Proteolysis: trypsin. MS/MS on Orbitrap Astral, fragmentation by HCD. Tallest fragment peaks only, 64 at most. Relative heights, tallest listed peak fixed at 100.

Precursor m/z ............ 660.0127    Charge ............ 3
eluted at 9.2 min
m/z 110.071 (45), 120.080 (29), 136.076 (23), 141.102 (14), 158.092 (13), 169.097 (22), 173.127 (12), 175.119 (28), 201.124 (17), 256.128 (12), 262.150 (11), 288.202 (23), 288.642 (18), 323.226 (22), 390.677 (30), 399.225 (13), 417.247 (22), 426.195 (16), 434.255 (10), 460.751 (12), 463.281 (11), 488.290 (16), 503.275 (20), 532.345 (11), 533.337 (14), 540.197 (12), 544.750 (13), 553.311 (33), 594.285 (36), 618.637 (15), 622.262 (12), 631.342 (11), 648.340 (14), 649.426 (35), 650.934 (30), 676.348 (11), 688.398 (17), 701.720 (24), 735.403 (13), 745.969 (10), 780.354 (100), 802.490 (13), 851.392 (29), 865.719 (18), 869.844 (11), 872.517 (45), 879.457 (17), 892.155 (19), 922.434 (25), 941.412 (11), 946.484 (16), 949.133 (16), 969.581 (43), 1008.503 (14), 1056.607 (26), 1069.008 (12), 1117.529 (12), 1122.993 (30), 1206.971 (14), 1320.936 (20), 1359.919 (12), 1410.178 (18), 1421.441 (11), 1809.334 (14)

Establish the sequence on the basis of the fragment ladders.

The precursor, m/z 660.0127 with charge state 3+, has neutral mass 1977.016 Da.

y series, reading in from the C-terminus, initial value water plus a proton (19.018):
y1 175.119: +156.101 = R
y2 288.202: +113.083 = L/I
y3 417.247: +129.045 = E
y4 488.290: +71.043 = A
y6 688.398: +200.108 = a gap that fits L/I + S, or T + V (order open)
y8 872.517: +184.119 = a gap that fits A + L/I (order open)
y9 969.581: +97.064 = P
y10 1056.607: +87.026 = S
End of the y ladder to MH+: 921.42 = an unassigned stretch

b ladder, read from the N-terminal end, beginning with a proton (1.007):
b1 434.255: +433.248 = E with the terminal +304.21
b2 594.285: +160.030 = C(+57.02)
b? 780.354: +186.069 = a gap that fits W, or A + D, or E + G (order open)
b? 851.392: +71.038 = A
b? 922.434: +71.042 = A

Sequence with mass gaps: [TMTpro]-EC[Carbamidomethyl][gap 186.069]AASP[gap 184.119][gap 200.108]AELR. L is written for L/I.

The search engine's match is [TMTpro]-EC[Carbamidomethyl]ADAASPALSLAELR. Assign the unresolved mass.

AD weighs 186.064, for the gap of 186.069.
AL weighs 184.121, for the gap of 184.119.
SL weighs 200.116, for the gap of 200.108.
The whole peptide comes to 1977.016 Da, against 1977.016 measured.

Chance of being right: 99%
Annotation: 158.092: y(1)-NH3, 175.119: y(1), 256.128: internal-ASP, 288.202: y(2), 417.247: y(3), 434.255: b(1), 488.290: y(4), 594.285: b(2), 648.340: y(13)-H2O++, 688.398: y(6), 780.354: b(4), 851.392: b(5), 872.517: y(8), 922.434: b(6), 969.581: y(9), 1056.607: y(10)